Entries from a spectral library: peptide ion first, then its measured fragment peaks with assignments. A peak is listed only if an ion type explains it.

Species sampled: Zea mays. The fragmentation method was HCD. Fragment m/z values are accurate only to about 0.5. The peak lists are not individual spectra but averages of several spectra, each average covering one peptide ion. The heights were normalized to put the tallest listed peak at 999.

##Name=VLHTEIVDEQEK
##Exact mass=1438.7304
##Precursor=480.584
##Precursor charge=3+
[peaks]
147.2 156 y1
185.3 97 a2
213.3 62 b2
258.3 256 y2-H2O
276.4 203 y2
332.3 65 b3-H2O
350.3 275 b3
386.3 123 y3-H2O
387.3 213 y3-NH3
404.3 88 y3
433.3 91 b4-H2O
451.4 437 b4
452.4 107 b4 M+1
515.4 181 y4-H2O
533.4 247 y4
534.4 96 y4 M+1
562.4 349 b5-H2O
563.6 145 b5-H2O M+1
580.4 638 b5
581.4 130 b5 M+1
630.4 85 y5-H2O
631.4 93 y5-NH3
647.7 88 b11++
648.4 999 y5
649.4 189 y5 M+1
675.5 193 b6-H2O
693.6 432 b6
694.6 126 b6 M+1
747.5 347 y6
748.5 84 y6 M+1
ID confidence: almost certain

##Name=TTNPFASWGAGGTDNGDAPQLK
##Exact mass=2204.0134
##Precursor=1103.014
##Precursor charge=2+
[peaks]
147.1 75 y1
159.1 118 imm. W
185.2 96 b2-H2O
203.1 76 b2
260.1 100 y2
299.2 104 b3-H2O
317.2 129 b3
370.2 79 y3-H2O
397.3 91 b4-NH3
414.3 124 b4
467.4 69 y4-H2O
485.4 999 y4
486.3 341 y4 M+1
533.3 95 a5
538.5 96 y5-H2O
543.4 108 b5-H2O
556.4 685 y5
557.4 272 y5 M+1
561.4 94 b5
632.4 117 b6
671.4 101 y6
701.5 186 b7-H2O
719.4 74 b7
728.6 168 y7
842.5 305 y8
843.5 144 y8 M+1
887.5 85 b8-H2O
945.3 266 y19++
957.6 108 y9
1058.6 94 y10
1115.7 207 y11
1116.5 115 y11 M+1
1154.6 82 y12-H2O
1172.6 530 y12
1173.6 267 y12 M+1
1243.7 255 y13
1244.6 145 y13 M+1
1300.7 937 y14
1301.7 499 y14 M+1
1486.8 332 y15
1487.8 291 y15 M+1
1555.9 70 y16-H2O
1573.8 370 y16
1574.9 336 y16 M+1
1644.8 148 y17
1645.9 99 y17 M+1
ID confidence: almost certain